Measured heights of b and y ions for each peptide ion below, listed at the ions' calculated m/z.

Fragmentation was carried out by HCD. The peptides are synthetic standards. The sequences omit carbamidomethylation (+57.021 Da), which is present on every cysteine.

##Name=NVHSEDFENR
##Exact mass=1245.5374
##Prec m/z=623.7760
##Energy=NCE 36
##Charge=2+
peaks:
[175.119, 15] = y1
[214.119, 3] = b2
[289.162, 28] = y2
[351.178, 12] = b3
[418.204, 2] = y3
[438.210, 2] = b4
[517.220, 40] = y8 2+
[565.273, 39] = y4
[680.300, 19] = y5
[682.279, 3] = b6
[809.342, 29] = y6
[829.348, 2] = b7
[896.374, 100] = y7
[1033.433, 39] = y8

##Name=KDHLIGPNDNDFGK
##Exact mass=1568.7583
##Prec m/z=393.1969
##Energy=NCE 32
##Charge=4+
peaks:
[147.113, 32] = y1
[176.105, 2] = y3 2+
[191.098, 2] = b3 2+
[204.134, 100] = y2
[244.129, 6] = b2
[247.640, 4] = b4 2+
[304.182, 5] = b5 2+
[332.692, 54] = b6 2+
[351.203, 50] = y3
[381.188, 32] = b3
[466.230, 24] = y4
[494.272, 38] = b4
[495.754, 8] = b9 2+
[580.273, 8] = y5
[607.356, 19] = b5
[664.378, 17] = b6
[695.299, 3] = y6

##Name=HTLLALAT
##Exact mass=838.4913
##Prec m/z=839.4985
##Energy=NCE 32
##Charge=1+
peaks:
[191.103, 4] = y2
[239.114, 86] = b2
[352.198, 51] = b3
[465.282, 52] = b4
[536.319, 100] = b5
[649.403, 52] = b6
[702.440, 15] = y7
[720.440, 36] = b7

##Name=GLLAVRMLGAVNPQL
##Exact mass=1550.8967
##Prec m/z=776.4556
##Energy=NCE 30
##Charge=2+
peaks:
[171.113, 3] = b2
[260.160, 9] = y2
[284.197, 4] = b3
[355.234, 2] = b4
[357.213, 100] = y3
[471.256, 18] = y4
[491.797, 2] = b10 2+
[610.404, 3] = b6
[646.879, 3] = b13 2+
[698.383, 2] = y7
[741.444, 3] = b7
[854.528, 14] = b8
[911.549, 6] = b9
[982.587, 16] = b10
[1081.655, 32] = b11
[1098.609, 3] = y10
[1195.698, 71] = b12
[1197.677, 18] = y11
[1268.714, 1] = y12

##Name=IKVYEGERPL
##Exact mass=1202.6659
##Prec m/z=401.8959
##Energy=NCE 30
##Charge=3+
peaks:
[132.102, 27] = y1
[229.155, 25] = y2
[242.186, 10] = b2
[317.184, 3] = b5 2+
[341.255, 7] = b3
[385.256, 25] = y3
[504.318, 4] = b4
[514.298, 20] = y4
[536.793, 21] = b9 2+
[545.798, 29] = y9 2+
[571.320, 100] = y5
[690.382, 2] = b6
[700.362, 20] = y6
[863.426, 31] = y7
[962.494, 10] = y8

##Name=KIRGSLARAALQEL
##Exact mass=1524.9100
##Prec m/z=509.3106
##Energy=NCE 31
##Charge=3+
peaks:
[132.102, 26] = y1
[261.145, 3] = y2
[441.785, 2] = b8 2+
[477.304, 1] = b9 2+
[512.822, 8] = b10 2+
[569.364, 57] = b11 2+
[633.394, 100] = b12 2+
[697.915, 78] = b13 2+